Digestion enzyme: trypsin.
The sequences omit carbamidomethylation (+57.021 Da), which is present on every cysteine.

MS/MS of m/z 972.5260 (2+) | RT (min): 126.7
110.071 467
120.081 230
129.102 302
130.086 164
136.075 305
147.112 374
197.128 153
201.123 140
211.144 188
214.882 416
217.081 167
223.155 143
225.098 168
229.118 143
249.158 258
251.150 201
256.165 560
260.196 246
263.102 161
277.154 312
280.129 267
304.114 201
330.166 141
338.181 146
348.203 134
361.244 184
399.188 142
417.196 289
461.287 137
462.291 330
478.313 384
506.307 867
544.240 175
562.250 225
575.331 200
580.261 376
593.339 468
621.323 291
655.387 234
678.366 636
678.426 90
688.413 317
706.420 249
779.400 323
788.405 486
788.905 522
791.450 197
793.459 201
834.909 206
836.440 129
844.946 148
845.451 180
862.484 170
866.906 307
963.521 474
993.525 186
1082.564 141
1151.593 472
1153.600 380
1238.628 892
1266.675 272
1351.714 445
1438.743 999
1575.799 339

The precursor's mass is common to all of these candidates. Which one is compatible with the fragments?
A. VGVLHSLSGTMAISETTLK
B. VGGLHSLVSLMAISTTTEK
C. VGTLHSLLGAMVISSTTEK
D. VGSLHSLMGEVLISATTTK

A
Matched b and y ions stand at 23 for A, 2 for B, 1 for C and 1 for D.

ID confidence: 0.99
Peak assignments: y14 1438.743; y12 1238.628; b5 506.307; y6 678.366; b3 256.165; y15^2+ isotope 788.905; y15^2+ 788.405; prec-18^2+ 963.521; y11 1151.593; b6 593.339; imm H 110.071; y13 1351.714; a5 478.313; b12 1153.600; y1 147.112; y15 1575.799; y4 462.291; y15-18^2+ 779.400; b7-18 688.413; a2 129.102; b13 1266.675; b7 706.420; y2 260.196; LH internal 251.150; b8 793.459; b6-18 575.331; y7 791.450; y9 993.525; y3 361.244; y8-17 845.451; y8 862.484; HS internal 225.098; SE internal 217.081; y1-17 130.086; y16^2+ 844.946; LHS internal 338.181; LH-28 internal 223.155; ISE internal 330.166; b11 1082.564; SL internal 201.123; y16-17^2+ 836.440; a7 678.426